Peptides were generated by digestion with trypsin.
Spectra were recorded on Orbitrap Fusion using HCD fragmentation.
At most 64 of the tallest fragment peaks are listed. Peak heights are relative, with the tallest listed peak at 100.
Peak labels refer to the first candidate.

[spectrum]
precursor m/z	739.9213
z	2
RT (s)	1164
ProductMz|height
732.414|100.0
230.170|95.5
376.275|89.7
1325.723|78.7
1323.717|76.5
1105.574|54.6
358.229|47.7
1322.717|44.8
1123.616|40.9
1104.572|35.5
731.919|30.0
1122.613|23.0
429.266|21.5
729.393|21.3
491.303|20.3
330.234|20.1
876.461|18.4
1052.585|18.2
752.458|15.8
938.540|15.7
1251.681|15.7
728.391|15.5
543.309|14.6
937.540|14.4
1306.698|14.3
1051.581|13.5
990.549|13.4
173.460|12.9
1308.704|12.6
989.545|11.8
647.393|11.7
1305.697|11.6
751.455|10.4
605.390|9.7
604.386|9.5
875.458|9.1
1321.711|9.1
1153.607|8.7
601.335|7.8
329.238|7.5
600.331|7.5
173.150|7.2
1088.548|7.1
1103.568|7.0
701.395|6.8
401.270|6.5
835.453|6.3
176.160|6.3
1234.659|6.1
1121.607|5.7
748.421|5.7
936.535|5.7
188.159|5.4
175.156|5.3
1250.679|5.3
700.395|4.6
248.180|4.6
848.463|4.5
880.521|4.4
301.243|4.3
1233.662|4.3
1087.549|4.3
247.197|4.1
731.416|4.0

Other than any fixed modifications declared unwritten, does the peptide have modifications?
Modified: yes (a TMT 6/10/11-plex tag on the N-terminus and a TMT 6/10/11-plex tag on K9).

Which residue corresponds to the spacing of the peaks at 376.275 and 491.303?
It works out to 115.028, which fits aspartate (D) (residue mass 115.027).

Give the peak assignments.
376.275 (y1) | 491.303 (y2) | 604.386 (y3) | 751.455 (y4) | 936.535 (y6) | 1121.607 (y8) | 358.229 (b1) | 429.266 (b2) | 543.309 (b3) | 600.331 (b4) | 728.391 (b5) | 875.458 (b6) | 1103.568 (b8) | 330.234 (a1) | 401.270 (a2) | 700.395 (a5) | 731.416 (precursor-NH3 2+) | 230.170 (whole tag)

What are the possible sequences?
* [TMT6plex]-QANGQFIDK[TMT6plex], probability 99%

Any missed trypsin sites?
None were missed.

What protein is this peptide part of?
A-kinase anchor protein 4 (AKAP4, Q5JQC9), residues 691 to 699.

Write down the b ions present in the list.
b1, b2, b3, b4, b5, b6 and b8.

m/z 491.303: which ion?
You are looking at y2 at m/z 491.303, which corresponds to the last 2 residues (DK), charge 1+.